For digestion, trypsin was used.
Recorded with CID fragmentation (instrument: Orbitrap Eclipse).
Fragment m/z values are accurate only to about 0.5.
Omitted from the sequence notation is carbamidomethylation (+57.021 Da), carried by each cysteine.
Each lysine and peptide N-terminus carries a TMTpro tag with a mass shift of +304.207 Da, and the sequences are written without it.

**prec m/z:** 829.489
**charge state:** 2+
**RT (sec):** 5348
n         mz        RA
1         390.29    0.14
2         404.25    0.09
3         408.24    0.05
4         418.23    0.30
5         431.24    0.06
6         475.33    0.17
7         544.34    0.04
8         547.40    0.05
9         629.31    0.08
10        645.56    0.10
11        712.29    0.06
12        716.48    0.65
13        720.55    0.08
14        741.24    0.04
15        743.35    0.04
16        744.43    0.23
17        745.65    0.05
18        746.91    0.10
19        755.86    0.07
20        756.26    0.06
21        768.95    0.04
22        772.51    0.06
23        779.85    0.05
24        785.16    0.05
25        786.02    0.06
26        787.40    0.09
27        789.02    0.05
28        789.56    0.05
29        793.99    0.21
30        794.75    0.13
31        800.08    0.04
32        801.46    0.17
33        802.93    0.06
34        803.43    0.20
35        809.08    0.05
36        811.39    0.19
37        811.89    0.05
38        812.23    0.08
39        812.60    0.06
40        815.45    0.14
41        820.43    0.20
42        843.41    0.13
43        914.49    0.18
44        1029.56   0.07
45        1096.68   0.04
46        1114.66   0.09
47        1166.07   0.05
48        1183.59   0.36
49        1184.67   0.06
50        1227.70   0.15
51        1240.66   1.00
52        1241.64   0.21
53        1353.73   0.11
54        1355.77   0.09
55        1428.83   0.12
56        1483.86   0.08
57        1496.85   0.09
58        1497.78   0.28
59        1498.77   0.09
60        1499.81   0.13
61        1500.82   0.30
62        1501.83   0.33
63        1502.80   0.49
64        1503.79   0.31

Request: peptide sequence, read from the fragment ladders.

From precursor m/z 829.489 and charge 2+, the neutral mass comes to 1656.963 Da.

For the y series, read from the C-terminus and start from water plus a proton (19.018):
y ion 431.24: +412.22 = a stretch of undetermined residues
y ion 744.43: +313.19 = a stretch of undetermined residues
y ion 843.41: +98.98 = V
y ion 1029.56: +186.15 = W
y ion 1183.59: +154.03 = tentatively G + P, order unknown
y ion 1240.66: +57.07 = G
From the last y ion to the intact peptide (MH+): 417.31 = L/I with the terminal +304.21

b series, N-terminal residue first, counted from a proton (1.007):
b1 418.23: +417.22 = L/I with the terminal +304.21
b2 475.33: +57.10 = G
b4 629.31: +153.98 = tentatively G + P, order unknown
b5 815.45: +186.14 = W
b6 914.49: +99.04 = V
b8 1114.66: +200.17 = tentatively A + E, or L/I + S, or T + V, order unknown
b9 1227.70: +113.04 = L/I
b10 1355.77: +128.07 = Q
b11 1483.86: +128.09 = Q
Delta mass, final b ion to full peptide (MH+ minus water): 156.10 = R

Partial sequence: LG[153.98 Da]WV[200.17 Da]LQQR. Mass does not tell L from I, so L stands for either.

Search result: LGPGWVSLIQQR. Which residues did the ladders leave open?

153.98 Da is PG, whose residues add up to 154.074.
200.17 Da is SL, whose residues add up to 200.116.
Its calculated mass is 1656.964 Da, and the precursor gives 1656.963.

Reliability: confident
Explained peaks:
390.29 a1
418.23 b1
431.24 y3
475.33 b2
629.31 b4
744.43 y6
787.40 a5
815.45 b5
820.43 prec-H2O++
843.41 y7
914.49 b6
1029.56 y8
1096.68 b8-H2O
1114.66 b8
1183.59 y10
1184.67 y10 13C
1227.70 b9
1240.66 y11
1241.64 y11 13C
1355.77 b10
1483.86 b11